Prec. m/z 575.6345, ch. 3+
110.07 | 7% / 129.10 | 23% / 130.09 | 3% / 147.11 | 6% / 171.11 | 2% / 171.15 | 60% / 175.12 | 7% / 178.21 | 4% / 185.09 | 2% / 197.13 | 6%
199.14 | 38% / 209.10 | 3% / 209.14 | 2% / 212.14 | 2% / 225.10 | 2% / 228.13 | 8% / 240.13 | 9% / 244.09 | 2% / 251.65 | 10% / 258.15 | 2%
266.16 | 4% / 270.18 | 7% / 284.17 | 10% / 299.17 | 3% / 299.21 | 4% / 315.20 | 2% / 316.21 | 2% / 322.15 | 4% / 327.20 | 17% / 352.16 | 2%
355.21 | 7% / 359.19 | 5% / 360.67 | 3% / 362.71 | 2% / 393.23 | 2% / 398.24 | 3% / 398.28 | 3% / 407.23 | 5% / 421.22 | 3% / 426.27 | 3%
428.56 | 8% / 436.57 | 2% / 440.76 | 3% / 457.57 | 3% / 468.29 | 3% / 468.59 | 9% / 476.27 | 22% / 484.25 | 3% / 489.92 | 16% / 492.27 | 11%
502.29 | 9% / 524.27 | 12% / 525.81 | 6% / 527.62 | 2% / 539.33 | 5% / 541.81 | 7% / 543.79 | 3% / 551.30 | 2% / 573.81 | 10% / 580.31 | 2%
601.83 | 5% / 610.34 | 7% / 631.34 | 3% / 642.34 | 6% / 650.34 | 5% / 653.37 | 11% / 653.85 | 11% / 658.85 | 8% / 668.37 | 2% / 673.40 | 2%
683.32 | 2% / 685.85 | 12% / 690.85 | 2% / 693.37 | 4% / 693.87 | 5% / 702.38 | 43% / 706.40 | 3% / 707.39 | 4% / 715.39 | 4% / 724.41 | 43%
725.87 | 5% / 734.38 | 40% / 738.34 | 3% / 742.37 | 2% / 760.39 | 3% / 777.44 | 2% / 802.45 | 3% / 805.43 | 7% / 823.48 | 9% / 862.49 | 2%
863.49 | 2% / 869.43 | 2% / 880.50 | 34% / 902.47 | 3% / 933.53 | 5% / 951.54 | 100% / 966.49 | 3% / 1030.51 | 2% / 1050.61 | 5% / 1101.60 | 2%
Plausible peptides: no peptide assigned

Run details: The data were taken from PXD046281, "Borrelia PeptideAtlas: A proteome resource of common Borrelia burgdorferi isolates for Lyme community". Sample source (organism): Borreliella burgdorferi. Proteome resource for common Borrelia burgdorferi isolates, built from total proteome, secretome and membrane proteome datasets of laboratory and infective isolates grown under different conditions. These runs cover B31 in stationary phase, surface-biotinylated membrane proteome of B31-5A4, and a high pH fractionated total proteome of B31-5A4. Sample details: run type: fraction series; strain: B31-5A4; extract: total proteome, high pH reversed-phase fractionation; fraction: fraction 14.